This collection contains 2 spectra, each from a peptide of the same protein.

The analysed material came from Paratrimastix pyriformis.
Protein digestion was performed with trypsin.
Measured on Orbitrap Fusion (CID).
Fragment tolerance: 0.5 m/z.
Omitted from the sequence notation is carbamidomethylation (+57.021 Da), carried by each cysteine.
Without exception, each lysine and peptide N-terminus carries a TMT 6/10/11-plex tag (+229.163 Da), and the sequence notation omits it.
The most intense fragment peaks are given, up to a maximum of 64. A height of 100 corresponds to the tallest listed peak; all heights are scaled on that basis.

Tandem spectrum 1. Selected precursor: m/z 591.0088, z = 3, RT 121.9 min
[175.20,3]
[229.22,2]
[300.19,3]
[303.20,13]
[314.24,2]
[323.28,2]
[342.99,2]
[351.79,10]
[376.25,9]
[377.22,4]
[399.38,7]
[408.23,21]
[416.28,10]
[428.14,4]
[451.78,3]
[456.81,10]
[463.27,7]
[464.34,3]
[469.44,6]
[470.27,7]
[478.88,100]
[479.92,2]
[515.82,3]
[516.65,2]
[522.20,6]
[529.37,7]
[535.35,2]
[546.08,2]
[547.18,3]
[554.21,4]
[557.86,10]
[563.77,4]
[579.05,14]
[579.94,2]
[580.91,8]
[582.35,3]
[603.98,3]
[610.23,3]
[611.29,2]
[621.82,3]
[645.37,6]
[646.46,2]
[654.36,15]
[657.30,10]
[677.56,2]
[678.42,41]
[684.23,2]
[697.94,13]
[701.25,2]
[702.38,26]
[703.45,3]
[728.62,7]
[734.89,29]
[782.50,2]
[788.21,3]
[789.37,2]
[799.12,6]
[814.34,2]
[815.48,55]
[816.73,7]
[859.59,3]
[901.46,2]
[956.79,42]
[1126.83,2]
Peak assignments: 175.20: y1 +R, 303.20: y2 +Q, 416.28: y3 +L, 529.37: y4 +L, 657.30: y5 +Q, 859.59: y7 +MA, 478.88: y8++ +P, 535.35: y9++ +L, 563.77: y10++ +G, 645.37: b4, 702.38: b5 +G, 351.79: b5++, 815.48: b6 +L, 408.23: b6++, 456.81: b7++ +P, 557.86: b9++ +MA, 621.82: b10++ +Q, 678.42: b11++ +L, 734.89: b12++ +L, 799.12: b13++ +Q, 646.46: b4 13C, 703.45: b5 13C
Candidates:
1. SQTVGLPMAQLLQR | 99%

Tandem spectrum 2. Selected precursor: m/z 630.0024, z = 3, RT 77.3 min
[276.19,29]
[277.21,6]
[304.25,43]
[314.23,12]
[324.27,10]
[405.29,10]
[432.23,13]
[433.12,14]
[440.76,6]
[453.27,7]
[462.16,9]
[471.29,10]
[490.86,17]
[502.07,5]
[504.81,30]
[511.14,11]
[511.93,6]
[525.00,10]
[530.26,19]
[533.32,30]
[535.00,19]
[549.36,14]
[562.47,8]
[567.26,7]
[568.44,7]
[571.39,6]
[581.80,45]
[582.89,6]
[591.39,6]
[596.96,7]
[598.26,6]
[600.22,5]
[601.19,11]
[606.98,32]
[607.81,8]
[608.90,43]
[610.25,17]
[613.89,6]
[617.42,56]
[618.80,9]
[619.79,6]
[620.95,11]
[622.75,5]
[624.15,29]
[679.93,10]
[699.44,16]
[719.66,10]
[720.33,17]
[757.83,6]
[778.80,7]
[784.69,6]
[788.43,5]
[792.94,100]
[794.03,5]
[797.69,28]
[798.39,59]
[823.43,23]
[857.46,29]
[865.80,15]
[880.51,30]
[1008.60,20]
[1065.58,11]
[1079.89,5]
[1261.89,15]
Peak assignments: 304.25: y2 +ER, 433.12: y3 +E, 530.26: y4 +P, 314.23: y5++ +P, 823.43: y7 +PV, 405.29: b4++, 1065.58: b7 +AQG, 581.80: b8++ +P, 679.93: b10++ +VP, 792.94: b12++ +PE, 857.46: b13++ +E, 610.25: y5-NH3, 719.66: b11-H2O++, 504.81: y9++ or b6++, 533.32: b2 or b7++, 880.51: y8 or b5, 1008.60: y9 or b6, 624.15: prec-H2O+++
Candidates:
1. RFFEAQGPVPPEER | 99%

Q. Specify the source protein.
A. Bifunctional protein FolD 2 (PAPYR_3253, A0ABQ8USU7).

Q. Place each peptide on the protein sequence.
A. SQTVGLPMAQLLQR (180-193), RFFEAQGPVPPEER (299-312).

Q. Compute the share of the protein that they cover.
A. 28 of 336 amino acid residues (8%).